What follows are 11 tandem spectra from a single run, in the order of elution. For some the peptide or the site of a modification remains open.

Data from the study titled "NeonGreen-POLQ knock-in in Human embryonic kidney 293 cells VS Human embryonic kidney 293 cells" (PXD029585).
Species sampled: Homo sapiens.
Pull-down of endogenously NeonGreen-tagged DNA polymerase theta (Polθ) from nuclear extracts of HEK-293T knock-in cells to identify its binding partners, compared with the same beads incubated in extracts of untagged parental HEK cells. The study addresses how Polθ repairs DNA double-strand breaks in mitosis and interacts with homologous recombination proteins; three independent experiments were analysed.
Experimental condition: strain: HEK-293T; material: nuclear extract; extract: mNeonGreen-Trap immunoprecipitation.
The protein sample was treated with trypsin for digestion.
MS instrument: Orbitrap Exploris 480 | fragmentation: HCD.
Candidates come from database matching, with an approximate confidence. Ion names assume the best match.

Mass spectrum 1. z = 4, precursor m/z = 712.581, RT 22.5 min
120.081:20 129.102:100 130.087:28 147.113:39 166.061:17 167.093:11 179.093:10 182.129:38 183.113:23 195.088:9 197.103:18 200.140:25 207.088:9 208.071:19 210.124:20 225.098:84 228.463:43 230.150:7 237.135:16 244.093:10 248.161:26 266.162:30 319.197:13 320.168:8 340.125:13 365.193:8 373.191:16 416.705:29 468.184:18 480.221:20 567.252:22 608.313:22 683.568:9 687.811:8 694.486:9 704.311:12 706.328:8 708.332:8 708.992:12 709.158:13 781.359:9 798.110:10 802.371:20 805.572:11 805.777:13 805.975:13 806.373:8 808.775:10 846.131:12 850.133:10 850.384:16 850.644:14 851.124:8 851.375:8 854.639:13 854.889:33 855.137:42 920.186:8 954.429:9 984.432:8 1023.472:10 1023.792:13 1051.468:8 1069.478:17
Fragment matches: none
Sequence: unknown

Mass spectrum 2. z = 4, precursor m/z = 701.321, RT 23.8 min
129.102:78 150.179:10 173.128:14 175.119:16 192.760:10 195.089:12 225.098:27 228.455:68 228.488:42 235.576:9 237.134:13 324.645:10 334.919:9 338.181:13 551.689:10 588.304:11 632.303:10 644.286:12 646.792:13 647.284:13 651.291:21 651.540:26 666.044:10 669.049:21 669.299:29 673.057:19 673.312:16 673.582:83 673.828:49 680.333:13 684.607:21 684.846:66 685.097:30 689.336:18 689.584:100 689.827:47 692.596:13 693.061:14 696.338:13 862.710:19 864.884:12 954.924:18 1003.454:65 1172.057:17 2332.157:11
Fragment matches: none
Sequence: unknown

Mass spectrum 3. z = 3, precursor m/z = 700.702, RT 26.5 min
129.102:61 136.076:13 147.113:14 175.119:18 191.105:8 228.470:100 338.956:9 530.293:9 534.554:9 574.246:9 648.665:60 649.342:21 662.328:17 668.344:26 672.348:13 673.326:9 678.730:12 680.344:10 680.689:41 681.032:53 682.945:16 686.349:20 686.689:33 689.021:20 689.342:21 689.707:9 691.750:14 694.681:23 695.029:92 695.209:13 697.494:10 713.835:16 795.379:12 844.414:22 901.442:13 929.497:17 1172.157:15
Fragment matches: none
Sequence: no confident match

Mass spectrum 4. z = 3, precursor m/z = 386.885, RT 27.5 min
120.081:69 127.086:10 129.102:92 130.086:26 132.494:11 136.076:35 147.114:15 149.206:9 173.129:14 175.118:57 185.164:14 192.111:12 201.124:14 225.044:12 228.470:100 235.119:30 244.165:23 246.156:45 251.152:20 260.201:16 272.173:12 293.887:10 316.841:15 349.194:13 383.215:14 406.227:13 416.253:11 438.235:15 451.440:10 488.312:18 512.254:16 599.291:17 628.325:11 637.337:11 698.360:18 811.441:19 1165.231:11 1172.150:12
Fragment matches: none
Sequence: unknown

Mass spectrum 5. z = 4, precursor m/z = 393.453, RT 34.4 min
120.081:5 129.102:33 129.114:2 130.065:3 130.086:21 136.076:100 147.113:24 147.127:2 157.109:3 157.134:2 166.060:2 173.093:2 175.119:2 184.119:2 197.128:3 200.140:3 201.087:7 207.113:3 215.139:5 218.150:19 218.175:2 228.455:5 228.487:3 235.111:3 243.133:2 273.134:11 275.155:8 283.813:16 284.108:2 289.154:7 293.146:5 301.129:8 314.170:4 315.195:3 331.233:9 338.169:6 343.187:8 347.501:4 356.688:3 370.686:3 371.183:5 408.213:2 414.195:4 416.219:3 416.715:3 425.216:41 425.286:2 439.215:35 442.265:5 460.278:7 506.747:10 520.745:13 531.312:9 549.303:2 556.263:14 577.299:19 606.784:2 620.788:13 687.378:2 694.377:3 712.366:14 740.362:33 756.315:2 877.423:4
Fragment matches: none
Sequence: not identified

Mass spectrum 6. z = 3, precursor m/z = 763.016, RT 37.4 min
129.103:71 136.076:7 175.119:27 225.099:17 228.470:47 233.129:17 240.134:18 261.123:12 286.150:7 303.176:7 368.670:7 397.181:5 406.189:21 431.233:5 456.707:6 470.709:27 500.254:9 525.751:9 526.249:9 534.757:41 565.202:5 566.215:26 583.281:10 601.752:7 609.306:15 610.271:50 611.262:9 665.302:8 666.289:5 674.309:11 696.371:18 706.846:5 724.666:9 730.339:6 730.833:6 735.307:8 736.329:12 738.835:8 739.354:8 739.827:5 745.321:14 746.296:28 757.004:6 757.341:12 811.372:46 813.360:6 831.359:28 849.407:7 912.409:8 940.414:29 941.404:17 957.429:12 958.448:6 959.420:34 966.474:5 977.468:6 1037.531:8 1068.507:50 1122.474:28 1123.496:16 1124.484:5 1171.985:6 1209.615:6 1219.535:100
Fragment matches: none
Sequence: none found

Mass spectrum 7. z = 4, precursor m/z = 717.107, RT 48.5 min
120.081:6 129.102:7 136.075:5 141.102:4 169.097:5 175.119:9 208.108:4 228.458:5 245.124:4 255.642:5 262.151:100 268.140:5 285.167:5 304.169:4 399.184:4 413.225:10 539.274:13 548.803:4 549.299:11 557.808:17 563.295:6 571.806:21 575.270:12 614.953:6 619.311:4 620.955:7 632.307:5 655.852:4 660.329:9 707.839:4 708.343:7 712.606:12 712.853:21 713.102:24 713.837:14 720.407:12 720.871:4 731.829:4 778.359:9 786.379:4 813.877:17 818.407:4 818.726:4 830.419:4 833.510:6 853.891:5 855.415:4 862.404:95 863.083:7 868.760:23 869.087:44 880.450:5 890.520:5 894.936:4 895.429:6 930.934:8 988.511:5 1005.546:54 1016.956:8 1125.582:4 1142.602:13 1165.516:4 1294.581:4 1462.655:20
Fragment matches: none
Sequence: unassigned

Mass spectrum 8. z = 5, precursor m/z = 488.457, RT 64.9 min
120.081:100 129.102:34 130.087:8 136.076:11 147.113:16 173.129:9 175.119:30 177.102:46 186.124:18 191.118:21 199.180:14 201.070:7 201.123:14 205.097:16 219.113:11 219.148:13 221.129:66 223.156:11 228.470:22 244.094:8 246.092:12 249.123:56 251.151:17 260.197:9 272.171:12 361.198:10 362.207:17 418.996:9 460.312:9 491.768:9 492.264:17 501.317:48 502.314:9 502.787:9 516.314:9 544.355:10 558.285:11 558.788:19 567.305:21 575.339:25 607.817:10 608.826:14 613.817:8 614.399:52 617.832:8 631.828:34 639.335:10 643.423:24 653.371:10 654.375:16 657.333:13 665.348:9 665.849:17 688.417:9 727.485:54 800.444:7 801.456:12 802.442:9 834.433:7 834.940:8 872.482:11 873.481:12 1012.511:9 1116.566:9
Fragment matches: 175.119 is y1 +R, 272.171 is y2 +P, 501.317 is y4 +TK, 614.399 is y5 +L, 872.482 is y7 +EE, 558.285 is y9²⁺ +NE, 492.264 is y8-H2O²⁺, 186.124 is b3-H2O²⁺, 834.433 is b7-NH3, 362.207 is int LFT, 120.081 is immonium F, 136.076 is immonium Y, 873.481 is y7 isotope
Sequence: KLFTPYTETEINEEELTKPR
Match probability: 0.65
Alternative assignments: none found

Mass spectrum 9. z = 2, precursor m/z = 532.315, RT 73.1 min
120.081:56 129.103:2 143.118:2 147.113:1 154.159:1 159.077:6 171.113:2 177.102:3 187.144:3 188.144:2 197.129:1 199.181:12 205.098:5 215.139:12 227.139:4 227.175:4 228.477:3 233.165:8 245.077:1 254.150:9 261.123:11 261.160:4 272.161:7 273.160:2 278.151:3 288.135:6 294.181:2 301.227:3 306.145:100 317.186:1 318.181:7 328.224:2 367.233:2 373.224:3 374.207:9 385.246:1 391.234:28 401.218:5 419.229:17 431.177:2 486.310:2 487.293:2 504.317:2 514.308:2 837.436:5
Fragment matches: 147.113 is y1 +K, 278.151 is y2 +M, 391.234 is y3 +L, 504.317 is y4 +L, 837.436 is y7 +AFD, 419.229 is y7²⁺, 227.175 is b2 +IL, 129.103 is y1-H2O, 261.123 is y2-NH3, 373.224 is y3-H2O, 374.207 is y3-NH3, 486.310 is y4-H2O, 487.293 is y4-NH3, 199.181 is a2, 120.081 is immonium F
Sequence: ILAFDLLMK
Match probability: 0.75
Alternative assignments: none found

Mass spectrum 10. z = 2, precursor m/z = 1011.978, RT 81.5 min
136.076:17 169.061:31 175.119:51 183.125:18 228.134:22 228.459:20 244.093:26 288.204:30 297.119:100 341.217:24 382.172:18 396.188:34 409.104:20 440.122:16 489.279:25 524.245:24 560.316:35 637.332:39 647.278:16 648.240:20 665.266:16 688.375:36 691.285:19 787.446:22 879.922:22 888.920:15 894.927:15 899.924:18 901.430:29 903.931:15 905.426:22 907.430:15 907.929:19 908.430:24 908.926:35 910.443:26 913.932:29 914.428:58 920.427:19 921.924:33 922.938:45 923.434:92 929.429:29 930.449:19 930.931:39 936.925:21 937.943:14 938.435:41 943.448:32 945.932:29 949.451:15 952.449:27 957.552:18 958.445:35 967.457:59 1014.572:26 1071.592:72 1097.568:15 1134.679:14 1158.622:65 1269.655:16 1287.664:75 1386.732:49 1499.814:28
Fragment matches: none
Sequence: no reliable match

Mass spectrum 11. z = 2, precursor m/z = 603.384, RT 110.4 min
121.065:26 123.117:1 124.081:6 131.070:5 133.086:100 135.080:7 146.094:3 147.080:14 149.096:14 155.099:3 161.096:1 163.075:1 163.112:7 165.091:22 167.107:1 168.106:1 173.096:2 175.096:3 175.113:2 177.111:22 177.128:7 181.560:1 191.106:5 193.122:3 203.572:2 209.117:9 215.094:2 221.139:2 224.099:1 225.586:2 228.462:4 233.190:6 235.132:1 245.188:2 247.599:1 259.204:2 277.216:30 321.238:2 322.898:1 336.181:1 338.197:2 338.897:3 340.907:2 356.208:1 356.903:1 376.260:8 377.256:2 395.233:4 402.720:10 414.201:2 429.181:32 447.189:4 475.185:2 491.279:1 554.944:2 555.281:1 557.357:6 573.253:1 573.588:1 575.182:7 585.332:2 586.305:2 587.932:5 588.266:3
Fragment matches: none
Sequence: no confident match